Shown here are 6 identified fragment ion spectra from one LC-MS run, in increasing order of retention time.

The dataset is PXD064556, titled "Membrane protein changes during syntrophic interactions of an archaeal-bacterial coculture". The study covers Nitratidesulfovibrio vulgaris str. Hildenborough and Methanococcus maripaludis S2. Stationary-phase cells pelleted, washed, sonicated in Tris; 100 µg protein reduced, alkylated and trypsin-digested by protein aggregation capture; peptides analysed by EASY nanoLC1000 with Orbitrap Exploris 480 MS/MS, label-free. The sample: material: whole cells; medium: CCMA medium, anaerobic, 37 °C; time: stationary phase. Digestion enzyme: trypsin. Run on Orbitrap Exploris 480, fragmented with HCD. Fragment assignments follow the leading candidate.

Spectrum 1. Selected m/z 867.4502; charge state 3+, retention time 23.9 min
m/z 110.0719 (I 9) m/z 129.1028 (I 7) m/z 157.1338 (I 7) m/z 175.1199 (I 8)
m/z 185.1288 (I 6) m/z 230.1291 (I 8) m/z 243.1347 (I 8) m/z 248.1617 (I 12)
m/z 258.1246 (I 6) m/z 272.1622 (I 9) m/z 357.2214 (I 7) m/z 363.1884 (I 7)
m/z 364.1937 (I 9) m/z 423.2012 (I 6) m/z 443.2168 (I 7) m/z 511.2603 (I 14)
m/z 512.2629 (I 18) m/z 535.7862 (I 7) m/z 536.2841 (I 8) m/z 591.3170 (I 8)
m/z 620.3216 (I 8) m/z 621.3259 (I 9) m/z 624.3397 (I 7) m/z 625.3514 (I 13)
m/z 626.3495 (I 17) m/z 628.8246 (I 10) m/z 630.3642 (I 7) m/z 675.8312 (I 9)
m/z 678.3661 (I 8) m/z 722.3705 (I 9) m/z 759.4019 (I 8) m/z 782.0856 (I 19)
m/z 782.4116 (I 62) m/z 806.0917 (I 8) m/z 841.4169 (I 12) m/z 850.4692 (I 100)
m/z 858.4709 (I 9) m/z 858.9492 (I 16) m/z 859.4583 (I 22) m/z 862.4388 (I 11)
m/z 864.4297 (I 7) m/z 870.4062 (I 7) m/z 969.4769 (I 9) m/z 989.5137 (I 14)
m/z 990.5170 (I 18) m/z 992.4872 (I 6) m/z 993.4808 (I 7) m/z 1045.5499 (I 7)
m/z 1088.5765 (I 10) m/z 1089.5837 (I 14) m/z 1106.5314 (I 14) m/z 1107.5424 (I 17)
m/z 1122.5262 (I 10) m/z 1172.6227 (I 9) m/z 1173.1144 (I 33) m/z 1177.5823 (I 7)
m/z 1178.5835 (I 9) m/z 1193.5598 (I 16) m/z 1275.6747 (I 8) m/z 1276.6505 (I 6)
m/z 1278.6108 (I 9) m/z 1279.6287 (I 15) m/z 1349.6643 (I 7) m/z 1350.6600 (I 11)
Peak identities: 110.0719 (imm. H) | 175.1199 (y1) | 230.1291 (a2) | 258.1246 (b2) | 535.7862 (y10-18^2+) | 536.2841 (y10-17^2+) | 628.8246 (y11-18^2+) | 630.3642 (y6) | 759.4019 (y7) | 858.4709 (y8) | 859.4583 (y15-18^2+) | 989.5137 (y9) | 1088.5765 (y10) | 1089.5837 (y10 M+1)
Candidate peptides:
- WAPSASHKQPVHWVMVETPSAVR - 90%
Error: +6.5 ppm
Cleavages seen: 7 of 22

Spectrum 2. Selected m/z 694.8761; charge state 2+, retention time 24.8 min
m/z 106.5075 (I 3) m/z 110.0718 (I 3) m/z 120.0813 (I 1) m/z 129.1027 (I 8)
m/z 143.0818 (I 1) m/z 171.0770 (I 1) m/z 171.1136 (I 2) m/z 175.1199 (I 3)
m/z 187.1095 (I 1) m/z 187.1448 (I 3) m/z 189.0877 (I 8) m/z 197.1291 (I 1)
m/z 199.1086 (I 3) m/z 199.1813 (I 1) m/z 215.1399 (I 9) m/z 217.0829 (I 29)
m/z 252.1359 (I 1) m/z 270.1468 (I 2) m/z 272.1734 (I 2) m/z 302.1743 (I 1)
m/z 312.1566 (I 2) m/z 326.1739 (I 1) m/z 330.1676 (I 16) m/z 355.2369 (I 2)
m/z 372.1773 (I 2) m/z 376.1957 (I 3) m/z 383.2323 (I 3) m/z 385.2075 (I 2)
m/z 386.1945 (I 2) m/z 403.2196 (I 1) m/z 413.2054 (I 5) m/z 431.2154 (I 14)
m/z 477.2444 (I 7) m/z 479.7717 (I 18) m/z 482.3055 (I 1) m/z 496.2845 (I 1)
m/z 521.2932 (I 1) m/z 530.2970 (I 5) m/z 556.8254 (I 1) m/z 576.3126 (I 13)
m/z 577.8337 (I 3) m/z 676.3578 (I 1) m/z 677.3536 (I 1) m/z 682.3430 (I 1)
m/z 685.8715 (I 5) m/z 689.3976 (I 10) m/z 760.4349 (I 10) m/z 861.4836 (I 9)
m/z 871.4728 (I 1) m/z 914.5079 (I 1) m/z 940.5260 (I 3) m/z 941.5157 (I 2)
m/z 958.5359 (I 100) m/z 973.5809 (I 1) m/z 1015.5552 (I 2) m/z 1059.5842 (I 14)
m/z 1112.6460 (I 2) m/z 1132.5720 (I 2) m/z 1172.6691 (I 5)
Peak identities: 171.1136 (internal TP-28) | 175.1199 (y1) | 187.1448 (internal LT-28) | 189.0877 (a2) | 197.1291 (internal LT-18) | 199.1086 (internal TP) | 215.1399 (internal LT) | 217.0829 (b2) | 252.1359 (internal PTA-18) | 270.1468 (internal PTA) | 302.1743 (a3) | 312.1566 (b3-18) | 330.1676 (b3) | 376.1957 (y4) | 383.2323 (internal PTAI) | 403.2196 (a4) | 413.2054 (b4-18) | 431.2154 (b4) | 477.2444 (y5) | 479.7717 (y10^2+) | 521.2932 (y11-18^2+) | 530.2970 (y11^2+) | 576.3126 (y6) | 577.8337 (y12-18^2+) | 682.3430 (b7-18) | 685.8715 (parent-18^2+) | 689.3976 (y7) | 760.4349 (y8) | 861.4836 (y9) | 940.5260 (y10-18) | 941.5157 (y10-17) | 958.5359 (y10) | 1059.5842 (y11) | 1172.6691 (y12)
Candidate peptides:
- SELTPTAIVTGGSR - 99%
Error: +5.0 ppm
Cleavages seen: 10 of 13

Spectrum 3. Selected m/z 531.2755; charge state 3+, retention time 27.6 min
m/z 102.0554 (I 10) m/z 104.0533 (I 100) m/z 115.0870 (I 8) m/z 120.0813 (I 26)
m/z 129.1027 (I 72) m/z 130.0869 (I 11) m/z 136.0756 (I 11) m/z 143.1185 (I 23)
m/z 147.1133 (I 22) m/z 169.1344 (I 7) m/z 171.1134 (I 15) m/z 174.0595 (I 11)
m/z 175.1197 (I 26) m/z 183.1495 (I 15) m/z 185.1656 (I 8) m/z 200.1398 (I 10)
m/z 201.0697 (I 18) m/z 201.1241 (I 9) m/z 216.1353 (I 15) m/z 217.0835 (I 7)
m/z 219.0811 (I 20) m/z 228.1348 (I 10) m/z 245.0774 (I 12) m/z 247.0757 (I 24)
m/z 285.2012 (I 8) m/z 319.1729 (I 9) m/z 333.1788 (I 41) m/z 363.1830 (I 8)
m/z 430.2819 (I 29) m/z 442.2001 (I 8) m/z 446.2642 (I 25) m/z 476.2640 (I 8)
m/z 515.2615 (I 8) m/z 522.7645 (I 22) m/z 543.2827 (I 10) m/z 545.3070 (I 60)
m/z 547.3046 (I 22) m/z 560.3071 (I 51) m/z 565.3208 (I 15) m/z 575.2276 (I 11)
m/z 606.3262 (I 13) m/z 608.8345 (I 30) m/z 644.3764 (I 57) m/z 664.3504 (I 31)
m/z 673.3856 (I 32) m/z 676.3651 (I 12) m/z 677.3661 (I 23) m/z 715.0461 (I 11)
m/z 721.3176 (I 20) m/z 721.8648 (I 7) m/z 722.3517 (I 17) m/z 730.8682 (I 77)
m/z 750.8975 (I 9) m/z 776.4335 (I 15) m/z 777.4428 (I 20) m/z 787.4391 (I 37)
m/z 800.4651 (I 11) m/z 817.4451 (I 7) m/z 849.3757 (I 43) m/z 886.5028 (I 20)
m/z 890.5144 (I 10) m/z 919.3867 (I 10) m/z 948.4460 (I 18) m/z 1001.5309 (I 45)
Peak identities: 102.0554 (imm. E) | 120.0813 (imm. F) | 175.1197 (y1) | 228.1348 (internal AGV) | 430.2819 (y4) | 545.3070 (y5) | 644.3764 (y6) | 721.3176 (b7) | 800.4651 (y8) | 849.3757 (b9) | 948.4460 (b10)
Candidate peptides:
- KEGGSFDAGVVDALAR - 90%
Error: +2.8 ppm
Cleavages seen: 7 of 15

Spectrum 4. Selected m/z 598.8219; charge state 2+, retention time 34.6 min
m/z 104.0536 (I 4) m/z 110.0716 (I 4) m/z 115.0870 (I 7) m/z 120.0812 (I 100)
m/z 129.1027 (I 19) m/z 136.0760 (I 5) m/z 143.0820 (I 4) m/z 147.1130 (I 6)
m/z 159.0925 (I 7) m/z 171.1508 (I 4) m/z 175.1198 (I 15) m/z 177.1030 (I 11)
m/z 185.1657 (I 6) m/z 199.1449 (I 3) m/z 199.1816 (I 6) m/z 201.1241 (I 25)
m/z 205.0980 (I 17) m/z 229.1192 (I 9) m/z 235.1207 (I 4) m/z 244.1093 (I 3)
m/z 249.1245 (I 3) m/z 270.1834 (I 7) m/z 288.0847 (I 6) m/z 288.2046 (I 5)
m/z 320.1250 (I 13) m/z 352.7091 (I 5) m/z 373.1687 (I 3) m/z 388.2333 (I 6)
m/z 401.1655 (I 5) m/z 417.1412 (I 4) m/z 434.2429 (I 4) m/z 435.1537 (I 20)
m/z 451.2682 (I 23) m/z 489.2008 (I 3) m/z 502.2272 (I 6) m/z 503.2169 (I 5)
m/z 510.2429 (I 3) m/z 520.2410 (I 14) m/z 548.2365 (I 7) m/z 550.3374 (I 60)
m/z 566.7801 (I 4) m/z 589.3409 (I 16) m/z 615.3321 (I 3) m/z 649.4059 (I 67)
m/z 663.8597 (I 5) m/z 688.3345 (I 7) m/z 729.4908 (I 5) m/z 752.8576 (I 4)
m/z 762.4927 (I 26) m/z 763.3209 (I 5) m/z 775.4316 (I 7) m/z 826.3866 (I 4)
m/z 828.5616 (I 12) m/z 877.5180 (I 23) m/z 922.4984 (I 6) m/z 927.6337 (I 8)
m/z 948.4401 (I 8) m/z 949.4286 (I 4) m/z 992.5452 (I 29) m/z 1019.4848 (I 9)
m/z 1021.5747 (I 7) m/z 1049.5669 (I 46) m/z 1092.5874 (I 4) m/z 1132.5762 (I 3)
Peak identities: 120.0812 (imm. F) | 136.0760 (imm. Y) | 171.1508 (internal VV-28) | 175.1198 (y1) | 177.1030 (a2) | 199.1449 (internal VV) | 201.1241 (internal DL-28) | 205.0980 (b2) | 229.1192 (internal DL) | 288.0847 (internal GDD) | 288.2046 (y2) | 320.1250 (b3) | 401.1655 (internal GDDL) | 417.1412 (b4-18) | 434.2429 (y3-17) | 435.1537 (b4) | 451.2682 (y3) | 520.2410 (a5) | 548.2365 (b5) | 550.3374 (y4) | 649.4059 (y5) | 762.4927 (y6) | 877.5180 (y7) | 992.5452 (y8) | 1049.5669 (y9)
Candidate peptides:
- FGDDLVVYIR - 99%
Error: +4.6 ppm
Cleavages seen: 9 of 9

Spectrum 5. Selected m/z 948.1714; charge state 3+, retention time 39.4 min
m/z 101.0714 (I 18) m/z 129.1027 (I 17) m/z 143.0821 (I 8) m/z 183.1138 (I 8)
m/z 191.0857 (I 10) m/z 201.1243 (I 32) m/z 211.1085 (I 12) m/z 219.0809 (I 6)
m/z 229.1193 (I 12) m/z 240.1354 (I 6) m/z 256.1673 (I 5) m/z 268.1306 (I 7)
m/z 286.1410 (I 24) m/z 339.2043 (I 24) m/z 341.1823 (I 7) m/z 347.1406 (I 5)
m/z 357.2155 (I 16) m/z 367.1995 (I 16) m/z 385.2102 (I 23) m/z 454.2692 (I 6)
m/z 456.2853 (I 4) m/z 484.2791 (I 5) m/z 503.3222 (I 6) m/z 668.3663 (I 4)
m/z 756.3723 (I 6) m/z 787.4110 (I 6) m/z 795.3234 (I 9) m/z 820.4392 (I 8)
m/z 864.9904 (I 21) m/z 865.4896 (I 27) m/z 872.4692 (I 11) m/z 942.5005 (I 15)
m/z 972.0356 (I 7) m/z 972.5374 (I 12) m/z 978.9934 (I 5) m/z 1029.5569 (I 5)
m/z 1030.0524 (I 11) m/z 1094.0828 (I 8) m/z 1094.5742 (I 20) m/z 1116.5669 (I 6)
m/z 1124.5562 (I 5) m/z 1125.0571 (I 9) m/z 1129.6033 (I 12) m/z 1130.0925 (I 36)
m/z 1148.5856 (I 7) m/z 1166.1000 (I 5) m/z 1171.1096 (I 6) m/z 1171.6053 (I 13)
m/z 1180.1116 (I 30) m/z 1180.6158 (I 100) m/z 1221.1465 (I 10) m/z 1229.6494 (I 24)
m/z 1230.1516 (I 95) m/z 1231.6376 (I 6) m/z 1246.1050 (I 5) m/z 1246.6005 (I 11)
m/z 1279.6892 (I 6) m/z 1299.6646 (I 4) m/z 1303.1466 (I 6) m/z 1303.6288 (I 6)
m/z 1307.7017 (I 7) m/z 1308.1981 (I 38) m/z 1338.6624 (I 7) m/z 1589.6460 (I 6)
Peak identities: 129.1027 (y1-18) | 201.1243 (a2) | 211.1085 (b2-18) | 229.1193 (b2) | 256.1673 (internal VGV) | 268.1306 (b3-18) | 286.1410 (b3) | 357.2155 (a4) | 367.1995 (b4-18) | 385.2102 (b4) | 456.2853 (a5) | 484.2791 (b5) | 503.3222 (y5) | 864.9904 (y16^2+) | 865.4896 (y16^2+ M+1) | 942.5005 (parent-17^3+) | 972.0356 (y18^2+) | 972.5374 (y18^2+ M+1) | 1029.5569 (y19^2+) | 1030.0524 (y19^2+ M+1) | 1171.1096 (y22-18^2+) | 1171.6053 (y22-17^2+) | 1180.1116 (y22^2+) | 1221.1465 (y23-17^2+) | 1229.6494 (y23^2+) | 1307.7017 (y25^2+)
Candidate peptides:
- EVGVVTAEDVDGLADRIVERTDGLSVK - 90%
Error: +7.2 ppm
Cleavages seen: 8 of 26

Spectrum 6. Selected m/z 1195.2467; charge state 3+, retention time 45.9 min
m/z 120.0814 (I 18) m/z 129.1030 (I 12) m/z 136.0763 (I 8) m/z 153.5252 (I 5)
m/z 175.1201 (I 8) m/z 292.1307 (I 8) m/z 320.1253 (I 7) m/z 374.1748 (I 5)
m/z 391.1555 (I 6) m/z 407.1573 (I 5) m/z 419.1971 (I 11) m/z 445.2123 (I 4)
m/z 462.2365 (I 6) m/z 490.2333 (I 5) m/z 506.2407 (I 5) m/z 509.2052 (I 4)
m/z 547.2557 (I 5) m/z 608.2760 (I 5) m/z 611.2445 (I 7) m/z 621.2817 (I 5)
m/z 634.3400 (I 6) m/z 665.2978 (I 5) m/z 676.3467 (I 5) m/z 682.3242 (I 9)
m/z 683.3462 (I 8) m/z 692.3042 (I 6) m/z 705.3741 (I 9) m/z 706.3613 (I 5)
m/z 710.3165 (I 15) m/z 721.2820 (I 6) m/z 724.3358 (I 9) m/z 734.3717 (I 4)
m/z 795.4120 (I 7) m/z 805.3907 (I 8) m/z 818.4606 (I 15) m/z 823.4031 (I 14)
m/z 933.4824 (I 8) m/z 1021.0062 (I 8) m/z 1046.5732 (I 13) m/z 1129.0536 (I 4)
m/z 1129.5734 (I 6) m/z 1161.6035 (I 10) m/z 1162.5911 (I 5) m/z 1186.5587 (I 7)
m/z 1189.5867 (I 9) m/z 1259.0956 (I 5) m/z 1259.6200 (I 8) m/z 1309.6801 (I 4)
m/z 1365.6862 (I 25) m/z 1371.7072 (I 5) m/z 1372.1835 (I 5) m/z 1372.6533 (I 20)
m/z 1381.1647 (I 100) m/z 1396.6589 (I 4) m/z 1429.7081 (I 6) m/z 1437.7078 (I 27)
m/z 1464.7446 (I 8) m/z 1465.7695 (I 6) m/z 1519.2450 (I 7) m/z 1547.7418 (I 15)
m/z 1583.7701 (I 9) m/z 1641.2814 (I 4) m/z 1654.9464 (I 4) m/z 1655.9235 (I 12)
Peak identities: 120.0814 (imm. F) | 129.1030 (a2) | 136.0763 (imm. Y) | 175.1201 (y1) | 292.1307 (internal AGY) | 320.1253 (internal GFD) | 374.1748 (internal PFE) | 407.1573 (internal DAGY) | 419.1971 (b4) | 462.2365 (a5) | 490.2333 (b5) | 506.2407 (y4) | 547.2557 (b6) | 634.3400 (y5) | 682.3242 (a7) | 683.3462 (y12^2+) | 692.3042 (b7-18) | 705.3741 (y6) | 710.3165 (b7) | 795.4120 (a8) | 805.3907 (b8-18) | 818.4606 (y7) | 823.4031 (b8) | 933.4824 (y8) | 1021.0062 (y18^2+) | 1046.5732 (y9) | 1129.0536 (y20^2+) | 1161.6035 (y10) | 1189.5867 (parent-17^3+) | 1259.0956 (y22^2+) | 1365.6862 (y12) | 1372.6533 (y24-17^2+) | 1381.1647 (y24^2+) | 1437.7078 (y25^2+) | 1464.7446 (y13) | 1519.2450 (y26^2+) | 1547.7418 (y27^2+)
Candidate peptides:
- VGFDAGYLPFEMTDKNGNYVGFDIDIAKEMAR - 99%
Error: +10.7 ppm
Cleavages seen: 18 of 31